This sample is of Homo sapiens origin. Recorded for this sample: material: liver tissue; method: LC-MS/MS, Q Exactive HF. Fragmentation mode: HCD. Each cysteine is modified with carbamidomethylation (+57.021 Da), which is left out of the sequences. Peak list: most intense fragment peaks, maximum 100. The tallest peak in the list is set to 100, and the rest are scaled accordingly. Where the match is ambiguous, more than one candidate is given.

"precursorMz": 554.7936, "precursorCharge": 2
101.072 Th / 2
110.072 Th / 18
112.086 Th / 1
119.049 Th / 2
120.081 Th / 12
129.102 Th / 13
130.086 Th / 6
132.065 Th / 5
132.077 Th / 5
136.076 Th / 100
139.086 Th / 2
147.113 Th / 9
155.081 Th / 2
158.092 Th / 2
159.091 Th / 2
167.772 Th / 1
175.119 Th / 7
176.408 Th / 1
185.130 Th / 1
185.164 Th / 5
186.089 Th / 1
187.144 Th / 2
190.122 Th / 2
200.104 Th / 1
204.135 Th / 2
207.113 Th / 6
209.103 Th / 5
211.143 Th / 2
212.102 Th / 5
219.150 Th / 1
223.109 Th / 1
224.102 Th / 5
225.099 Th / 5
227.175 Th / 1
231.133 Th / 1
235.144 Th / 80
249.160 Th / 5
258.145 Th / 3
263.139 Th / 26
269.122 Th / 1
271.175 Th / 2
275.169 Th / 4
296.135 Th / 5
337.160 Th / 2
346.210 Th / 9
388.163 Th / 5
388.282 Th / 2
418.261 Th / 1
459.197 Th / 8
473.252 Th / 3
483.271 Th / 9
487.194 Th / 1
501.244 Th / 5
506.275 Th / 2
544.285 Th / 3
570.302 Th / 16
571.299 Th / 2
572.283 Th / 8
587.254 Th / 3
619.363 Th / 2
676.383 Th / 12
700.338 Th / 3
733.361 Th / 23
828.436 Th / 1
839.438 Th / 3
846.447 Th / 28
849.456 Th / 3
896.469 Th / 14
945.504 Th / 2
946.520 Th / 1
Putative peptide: YVIYSHAQK (99%)
PTMs: none
Chemical formula: C52H77N13O14
Monoisotopic mass: 1107.5713 Da
Error: +1.2 ppm
Share of listed intensity explained: 73%
Backbone bonds with an ion: 8 of 8
Protein: Glycine N-acyltransferase (GLYAT, Q6IB77)
Location: 245-253
Measured neutral mass: 1107.573 Da
Order taken from the database: none
Matched peaks: 101.072 = Imm-Q, 110.072 = Imm-H, 129.102 = y1-H2O+, 130.086 = y1-NH3+, 136.076 = Imm-Y, 147.113 = y1+, 200.104 = int. AQ, 209.103 = int. HA, 225.099 = int. SH, 235.144 = a2+, 258.145 = y2-NH3+, 263.139 = b2+, 275.169 = y2+, 296.135 = int. SHA, 337.160 = int. HAQ, 346.210 = y3+, 388.163 = int. YSH, 459.197 = int. YSHA, 473.252 = y8++, 483.271 = y4+, 501.244 = int. IYSH, 570.302 = y5+, 733.361 = y6+, 828.436 = y7-H2O+, 846.447 = y7+, 945.504 = y8+